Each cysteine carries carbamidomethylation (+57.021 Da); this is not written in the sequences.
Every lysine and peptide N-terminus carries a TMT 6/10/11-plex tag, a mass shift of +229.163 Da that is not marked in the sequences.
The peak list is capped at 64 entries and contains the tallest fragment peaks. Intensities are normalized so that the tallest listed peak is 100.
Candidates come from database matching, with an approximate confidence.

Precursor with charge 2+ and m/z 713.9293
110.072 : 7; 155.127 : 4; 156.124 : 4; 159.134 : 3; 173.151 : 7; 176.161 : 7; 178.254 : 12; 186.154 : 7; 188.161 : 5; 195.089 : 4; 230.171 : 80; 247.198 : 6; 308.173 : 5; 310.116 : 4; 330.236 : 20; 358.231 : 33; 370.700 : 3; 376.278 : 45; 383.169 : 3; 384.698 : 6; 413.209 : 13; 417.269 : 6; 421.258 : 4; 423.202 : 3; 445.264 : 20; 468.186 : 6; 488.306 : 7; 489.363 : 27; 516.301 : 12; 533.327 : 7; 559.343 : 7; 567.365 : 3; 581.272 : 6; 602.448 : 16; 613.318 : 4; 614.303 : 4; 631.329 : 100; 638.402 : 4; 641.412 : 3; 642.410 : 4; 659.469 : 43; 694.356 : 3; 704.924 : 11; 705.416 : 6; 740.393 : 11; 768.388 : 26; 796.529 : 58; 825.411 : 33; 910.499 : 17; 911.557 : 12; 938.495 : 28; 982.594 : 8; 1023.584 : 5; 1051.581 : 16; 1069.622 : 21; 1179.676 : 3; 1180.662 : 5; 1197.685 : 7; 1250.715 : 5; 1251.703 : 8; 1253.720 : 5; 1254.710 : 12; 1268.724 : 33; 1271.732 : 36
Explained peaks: 631.33: b4, 230.17: whole tag, 796.53: y5, 376.28: y1, 659.47: y4, 358.23: b1, 825.41: b6, 938.50: b7, 489.36: y2, 768.39: b5, 1069.62: y8, 445.26: b2, 330.24: y4(2+), 910.50: a7, 602.45: y3, 1051.58: b8, 413.21: b6(2+), 516.30: b3, 911.56: y6, 704.92: parent-18(2+), 740.39: a5, 982.59: y7, 110.07: immonium H, 488.31: a3, 417.27: a2, 705.42: parent-17(2+), 384.70: b5(2+), 1023.58: a8, 308.17: internal HGL, 614.30: b4-17, 195.09: internal HG, 310.12: internal DHG, 421.26: internal HGLL, 613.32: b4-18, 423.20: internal DHGL
Suggested sequence: QSADHGLLK - 0.99
Modifications: only the fixed ones
Precursor error: +6.6 ppm
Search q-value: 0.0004
From protein: Methyl-accepting chemotaxis sensory transducer (Dhaf_3136, B8G098)
Species: Desulfitobacterium hafniense
Order not shown by the fragments: none

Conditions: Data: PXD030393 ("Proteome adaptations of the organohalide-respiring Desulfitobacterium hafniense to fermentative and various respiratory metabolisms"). The sample originates from Desulfitobacterium hafniense DCB-2. Recorded for this sample: strain: DCB-2; material: cells; extract: OFF-Gel peptide fraction; fraction: 09. Enzyme: trypsin. Fragmentation: HCD; instrument: Orbitrap Fusion Lumos.